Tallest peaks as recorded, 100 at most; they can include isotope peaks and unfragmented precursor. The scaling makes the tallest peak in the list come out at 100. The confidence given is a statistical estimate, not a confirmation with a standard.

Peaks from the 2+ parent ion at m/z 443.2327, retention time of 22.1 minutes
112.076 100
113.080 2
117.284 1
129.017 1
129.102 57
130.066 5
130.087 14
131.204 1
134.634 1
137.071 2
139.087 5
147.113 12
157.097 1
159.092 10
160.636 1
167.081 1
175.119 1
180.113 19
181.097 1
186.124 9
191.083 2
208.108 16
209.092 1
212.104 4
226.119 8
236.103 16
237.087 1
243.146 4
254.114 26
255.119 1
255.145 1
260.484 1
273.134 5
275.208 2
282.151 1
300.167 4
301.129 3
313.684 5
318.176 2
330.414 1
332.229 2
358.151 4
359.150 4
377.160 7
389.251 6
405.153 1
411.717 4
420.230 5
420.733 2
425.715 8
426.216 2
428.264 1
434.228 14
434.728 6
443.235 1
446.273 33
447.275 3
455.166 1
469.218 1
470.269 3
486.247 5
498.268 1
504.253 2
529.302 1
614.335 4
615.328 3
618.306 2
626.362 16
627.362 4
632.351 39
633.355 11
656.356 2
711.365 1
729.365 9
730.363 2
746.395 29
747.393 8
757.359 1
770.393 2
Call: (+42.01)-PNWGGGKK
Posterior probability: 0.99
PTMs: acetylation on the N-terminus | Formula: C40H60N12O11 | Precursor error: +0.4 ppm | Taxon: Homo sapiens | Observed mass: 884.451 Da | Residues the ladder does not order: none
Matched peaks: a1 = 112.076, a1 M+1 = 113.080, y1-H2O = 129.102, y1-NH3 = 130.087, y1 = 147.113, imm. W = 159.092, internal GK = 186.124, a2 = 226.119, b2-H2O = 236.103, b2-NH3 = 237.087, internal GGK = 243.146, b2 = 254.114, b2 M+1 = 255.119, internal NW-CO = 273.134, y2 = 275.208, internal GGGK = 300.167, internal NW = 301.129, y3 = 332.229, internal NWG = 358.151, y4 = 389.251, parent-H2O(2+) = 434.228, parent-H2O(2+) M+1 = 434.728, parent(2+) = 443.235, y5 = 446.273, y5 M+1 = 447.275, y6-NH3 = 615.328, y6 = 632.351, y6 M+1 = 633.355, y7-NH3 = 729.365, y7-NH3 M+1 = 730.363, y7 = 746.395, y7 M+1 = 747.393

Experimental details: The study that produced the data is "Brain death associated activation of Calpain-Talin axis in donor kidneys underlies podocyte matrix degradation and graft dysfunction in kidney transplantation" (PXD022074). Biological source: Homo sapiens. Sample conditions: run type: fraction series; material: kidney cortex biopsy, pooled; fraction: gel slice 20. Enzyme used for proteolysis: trypsin. The measurements were made on Q Exactive HF.